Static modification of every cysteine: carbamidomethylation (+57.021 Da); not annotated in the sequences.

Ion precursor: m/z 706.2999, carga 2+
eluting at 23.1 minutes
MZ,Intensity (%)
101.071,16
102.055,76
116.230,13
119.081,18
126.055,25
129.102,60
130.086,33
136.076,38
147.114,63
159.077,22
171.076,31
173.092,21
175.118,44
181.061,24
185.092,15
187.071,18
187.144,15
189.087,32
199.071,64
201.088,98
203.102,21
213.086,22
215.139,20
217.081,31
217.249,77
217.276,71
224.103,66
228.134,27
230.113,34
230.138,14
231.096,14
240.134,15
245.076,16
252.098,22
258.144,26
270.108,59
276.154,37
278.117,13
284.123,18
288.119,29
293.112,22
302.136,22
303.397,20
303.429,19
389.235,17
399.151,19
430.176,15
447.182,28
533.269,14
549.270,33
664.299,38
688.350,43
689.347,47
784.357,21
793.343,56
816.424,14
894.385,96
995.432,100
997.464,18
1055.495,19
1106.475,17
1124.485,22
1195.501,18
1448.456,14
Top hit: ESAETTEDCIEK
P(correct): 0.99
PTMs: only the fixed ones
Formula: C55H90N14O27S
Monoisotopic mass: 1410.5821 Da
Share of listed intensity explained: 57%
Peptide ends: one end was not made by the enzyme
Peak identities:
mz,ion
995.432,y8
201.088,int AE
894.385,y7
102.055,a1
199.071,b2-H2O
147.114,y1
129.102,y1-H2O
270.108,b3-H2O
793.343,y6
664.299,y5
276.154,y2
130.086,y1-NH3
549.270,y4
189.087,a2
217.081,b2
288.119,b3
258.144,y2-H2O
213.086,int ET-H2O
159.077,int SA
302.136,int AET
1124.485,y9
173.092,int AE-CO
203.102,int TT
399.151,b4-H2O
284.123,int AET-H2O
1195.501,y10
1106.475,y9-H2O
389.235,y3
245.076,int ED
185.092,int TT-H2O
231.096,int ET

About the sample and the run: The study's record names Homo sapiens and Mus musculus. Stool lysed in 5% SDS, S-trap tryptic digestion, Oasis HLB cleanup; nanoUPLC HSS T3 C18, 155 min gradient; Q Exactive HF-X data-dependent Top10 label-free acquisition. The peptides result from digestion with trypsin. The spectra were recorded with HCD fragmentation.